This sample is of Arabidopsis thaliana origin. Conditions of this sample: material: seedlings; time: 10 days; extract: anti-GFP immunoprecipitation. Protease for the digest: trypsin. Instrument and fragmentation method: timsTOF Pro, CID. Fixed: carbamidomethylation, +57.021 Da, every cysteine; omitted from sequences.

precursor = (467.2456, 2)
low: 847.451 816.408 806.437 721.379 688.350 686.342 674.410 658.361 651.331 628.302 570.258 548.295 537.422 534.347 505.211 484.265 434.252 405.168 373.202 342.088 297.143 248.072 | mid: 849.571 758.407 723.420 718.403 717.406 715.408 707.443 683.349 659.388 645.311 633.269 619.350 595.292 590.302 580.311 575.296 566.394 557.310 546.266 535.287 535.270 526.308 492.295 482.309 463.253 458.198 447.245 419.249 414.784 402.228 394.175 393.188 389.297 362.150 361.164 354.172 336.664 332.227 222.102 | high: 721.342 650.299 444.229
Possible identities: {"VIADLCSR": 0.90}
Modified residues: only the fixed ones
Chemical formula: C38H68N12O13S
Theoretical neutral mass: 932.4750 Da
Share of listed intensity explained: 31%
Cleavages seen: 3 of 7
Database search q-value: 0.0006
Precursor neutral mass: 932.477 Da
Peak identities: 361.164 is y6^2+; 535.270 is y4; 633.269 is y5-NH3; 650.299 is y5; 721.342 is y6; 816.408 is y7-H2O